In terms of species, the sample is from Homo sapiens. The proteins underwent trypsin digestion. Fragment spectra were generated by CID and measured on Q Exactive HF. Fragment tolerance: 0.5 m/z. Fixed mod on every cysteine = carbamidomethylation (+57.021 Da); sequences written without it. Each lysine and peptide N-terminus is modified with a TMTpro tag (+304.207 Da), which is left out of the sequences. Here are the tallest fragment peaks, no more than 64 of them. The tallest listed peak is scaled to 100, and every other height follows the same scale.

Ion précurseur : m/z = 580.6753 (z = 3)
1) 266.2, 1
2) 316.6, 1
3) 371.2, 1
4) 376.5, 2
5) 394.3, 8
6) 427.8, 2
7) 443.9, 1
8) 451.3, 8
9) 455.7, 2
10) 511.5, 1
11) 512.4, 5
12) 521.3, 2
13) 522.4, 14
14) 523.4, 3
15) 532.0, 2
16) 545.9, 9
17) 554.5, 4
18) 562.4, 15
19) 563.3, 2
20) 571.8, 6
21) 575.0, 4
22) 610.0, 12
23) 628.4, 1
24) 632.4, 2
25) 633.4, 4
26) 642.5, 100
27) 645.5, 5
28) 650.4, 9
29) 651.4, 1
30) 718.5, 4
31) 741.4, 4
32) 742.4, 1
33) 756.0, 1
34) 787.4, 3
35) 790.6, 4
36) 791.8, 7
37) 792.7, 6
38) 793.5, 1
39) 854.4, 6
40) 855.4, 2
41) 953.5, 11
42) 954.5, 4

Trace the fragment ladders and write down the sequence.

The precursor ion (m/z 580.6753, charge 3+) has a neutral mass of 1739.004 Da.

y series, C-terminal end first, starting from the mass of water plus a proton (19.018):
y1 451.3: +432.3 = K(+304.21)
y2 522.4: +71.1 = A
y3 650.4: +128.0 = Q
y4 787.4: +137.0 = H
Intact peptide (MH+) less the final y ion: 952.6 = an unresolved gap

With a proton (1.007) as the starting point, the b ladder from the N-terminus reads:
b? 741.4: +740.4 = an unresolved gap
b? 854.4: +113.0 = L/I
b? 953.5: +99.1 = V

From these steps alone: [740.4]LVHQAK. I and L are not distinguished.

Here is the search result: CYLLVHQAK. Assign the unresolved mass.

Gap 740.4 -> [TMTpro]-C[Carbamidomethyl]YL (740.385)
The peptide's calculated mass is 1739.005 Da.

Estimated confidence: 99%
What each peak is: {"y4²⁺": 394.3, "y1": 451.3, "y2": 522.4, "y2 iso1": 523.4, "b6²⁺": 545.9, "b7²⁺": 610.0, "y3-NH3": 633.4, "b8²⁺": 645.5, "y3": 650.4, "y3 iso1": 651.4, "b3": 741.4, "b3 iso1": 742.4, "y4": 787.4, "b4": 854.4, "b4 iso1": 855.4, "b5": 953.5, "b5 iso1": 954.5}